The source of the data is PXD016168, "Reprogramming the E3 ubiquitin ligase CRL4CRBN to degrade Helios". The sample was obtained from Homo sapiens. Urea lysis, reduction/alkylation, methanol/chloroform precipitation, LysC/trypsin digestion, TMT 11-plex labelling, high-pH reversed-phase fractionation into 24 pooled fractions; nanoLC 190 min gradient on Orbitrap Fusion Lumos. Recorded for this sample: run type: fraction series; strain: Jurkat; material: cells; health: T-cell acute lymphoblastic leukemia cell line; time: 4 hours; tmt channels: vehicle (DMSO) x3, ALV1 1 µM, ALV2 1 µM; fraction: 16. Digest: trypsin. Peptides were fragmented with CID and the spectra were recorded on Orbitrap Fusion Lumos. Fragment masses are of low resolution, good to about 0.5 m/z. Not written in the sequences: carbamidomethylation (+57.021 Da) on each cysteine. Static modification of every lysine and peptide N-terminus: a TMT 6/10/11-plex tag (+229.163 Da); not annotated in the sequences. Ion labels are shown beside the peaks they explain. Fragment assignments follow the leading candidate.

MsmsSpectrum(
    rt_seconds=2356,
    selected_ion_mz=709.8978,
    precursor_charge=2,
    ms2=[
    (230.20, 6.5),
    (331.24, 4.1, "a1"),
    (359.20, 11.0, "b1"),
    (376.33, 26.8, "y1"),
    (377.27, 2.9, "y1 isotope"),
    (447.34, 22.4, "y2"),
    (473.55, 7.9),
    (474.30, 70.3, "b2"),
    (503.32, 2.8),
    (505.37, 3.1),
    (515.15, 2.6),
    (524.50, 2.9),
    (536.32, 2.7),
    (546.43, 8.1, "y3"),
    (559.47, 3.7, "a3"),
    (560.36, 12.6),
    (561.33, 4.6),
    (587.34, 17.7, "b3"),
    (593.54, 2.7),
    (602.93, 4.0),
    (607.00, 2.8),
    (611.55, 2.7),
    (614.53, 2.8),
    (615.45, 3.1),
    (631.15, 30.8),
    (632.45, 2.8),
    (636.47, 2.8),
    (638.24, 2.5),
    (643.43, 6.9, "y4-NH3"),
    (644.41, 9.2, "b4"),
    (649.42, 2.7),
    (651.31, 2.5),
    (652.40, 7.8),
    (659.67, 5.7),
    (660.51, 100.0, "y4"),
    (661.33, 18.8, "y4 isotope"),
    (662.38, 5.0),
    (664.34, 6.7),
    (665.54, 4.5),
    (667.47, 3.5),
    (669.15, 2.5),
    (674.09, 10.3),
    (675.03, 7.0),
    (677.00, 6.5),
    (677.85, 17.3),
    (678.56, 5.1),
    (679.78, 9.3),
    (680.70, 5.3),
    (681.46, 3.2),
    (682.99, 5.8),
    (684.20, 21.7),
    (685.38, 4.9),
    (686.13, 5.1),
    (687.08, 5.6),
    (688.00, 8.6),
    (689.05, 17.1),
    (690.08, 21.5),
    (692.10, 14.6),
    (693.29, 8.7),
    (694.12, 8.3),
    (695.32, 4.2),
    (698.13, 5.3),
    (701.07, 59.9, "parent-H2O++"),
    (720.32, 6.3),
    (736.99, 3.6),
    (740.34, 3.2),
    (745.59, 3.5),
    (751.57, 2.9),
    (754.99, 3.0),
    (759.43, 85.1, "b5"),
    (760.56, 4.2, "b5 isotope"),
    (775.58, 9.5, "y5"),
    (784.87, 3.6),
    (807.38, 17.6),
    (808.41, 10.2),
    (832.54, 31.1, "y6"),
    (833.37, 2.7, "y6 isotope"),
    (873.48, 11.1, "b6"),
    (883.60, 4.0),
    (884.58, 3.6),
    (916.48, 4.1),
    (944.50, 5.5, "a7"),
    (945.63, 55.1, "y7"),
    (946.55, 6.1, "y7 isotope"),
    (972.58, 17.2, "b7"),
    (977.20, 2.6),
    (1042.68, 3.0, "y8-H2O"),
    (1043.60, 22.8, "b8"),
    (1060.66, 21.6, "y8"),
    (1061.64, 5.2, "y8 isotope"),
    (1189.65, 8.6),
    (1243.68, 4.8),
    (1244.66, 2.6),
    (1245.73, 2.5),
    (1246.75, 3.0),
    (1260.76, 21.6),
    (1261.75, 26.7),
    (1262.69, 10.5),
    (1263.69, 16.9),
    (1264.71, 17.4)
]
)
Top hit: EDIGDNVAK
Probability correct: 99%
Formula: C55[13C]8H105N13[15N]2O21
Monoisotopic mass: 1417.7819 Da
Precursor mass error: -0.6 ppm
Bonds covered: 8 of 8
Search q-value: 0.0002
Source protein: Centromere protein F (CENPF, P49454)
Taxon: Homo sapiens
Neutral mass: 1417.781 Da